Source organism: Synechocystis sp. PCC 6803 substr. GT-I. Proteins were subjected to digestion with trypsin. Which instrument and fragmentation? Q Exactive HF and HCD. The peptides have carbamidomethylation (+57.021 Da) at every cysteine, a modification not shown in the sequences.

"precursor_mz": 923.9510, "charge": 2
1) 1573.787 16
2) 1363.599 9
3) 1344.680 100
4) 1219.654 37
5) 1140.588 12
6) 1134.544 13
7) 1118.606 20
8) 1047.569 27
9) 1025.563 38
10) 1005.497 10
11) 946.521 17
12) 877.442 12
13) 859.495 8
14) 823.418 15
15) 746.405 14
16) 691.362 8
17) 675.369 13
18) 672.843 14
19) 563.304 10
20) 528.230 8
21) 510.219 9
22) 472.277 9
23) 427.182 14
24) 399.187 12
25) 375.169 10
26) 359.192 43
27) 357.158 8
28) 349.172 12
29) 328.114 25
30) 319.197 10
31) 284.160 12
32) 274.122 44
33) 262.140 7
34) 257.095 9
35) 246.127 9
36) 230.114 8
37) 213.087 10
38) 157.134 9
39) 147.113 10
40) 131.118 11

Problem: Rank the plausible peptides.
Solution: {"ICTQPLEQWQTLSDK": "99%"}

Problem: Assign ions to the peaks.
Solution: 147.113 = y1, 230.114 = internal TQ, 246.127 = a2, 262.140 = y2, 274.122 = b2, 349.172 = y3, 357.158 = b3-H2O, 375.169 = b3, 563.304 = y5, 672.843 = y11^2, 691.362 = y6, 877.442 = y7, 1005.497 = y8, 1134.544 = y9, 1344.680 = y11, 1573.787 = y13
Probably co-isolated: LSPDDVTATSLAGDAITAK (2+), giving 319.197 = y3, 528.230 = b5, 675.369 = y7, 746.405 = y8, 859.495 = y9, 946.521 = y10, 1047.569 = y11, 1118.606 = y12, 1219.654 = y13